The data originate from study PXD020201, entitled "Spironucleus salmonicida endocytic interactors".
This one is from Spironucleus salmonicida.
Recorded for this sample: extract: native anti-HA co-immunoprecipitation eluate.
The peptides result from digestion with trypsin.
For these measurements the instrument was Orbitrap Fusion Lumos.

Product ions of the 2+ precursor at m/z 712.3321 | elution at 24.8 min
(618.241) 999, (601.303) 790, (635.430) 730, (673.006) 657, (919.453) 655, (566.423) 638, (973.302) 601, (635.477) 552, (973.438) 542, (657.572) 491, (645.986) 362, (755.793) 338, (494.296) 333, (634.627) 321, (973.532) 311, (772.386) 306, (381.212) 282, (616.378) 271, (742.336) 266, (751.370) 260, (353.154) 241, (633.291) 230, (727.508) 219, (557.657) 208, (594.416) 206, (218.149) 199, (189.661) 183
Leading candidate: M[+15.9949]TQQFYDIYAK, probability 99%
Mods: oxidation on M1 | Chemical formula: C65H94N14O20S | Theoretical neutral mass: 1422.6490 Da | Precursor mass error: +0.5 ppm | Bonds covered: 5 of 10 | Source protein: Uncharacterized protein (SS50377_13345, V6LPK1) | Location: 1197-1207 | Taxon: Spironucleus salmonicida | Measured neutral mass: 1422.650 Da
Peak identities: 218.149: y2, 381.212: y3, 494.296: y4, 772.386: y6, 919.453: y7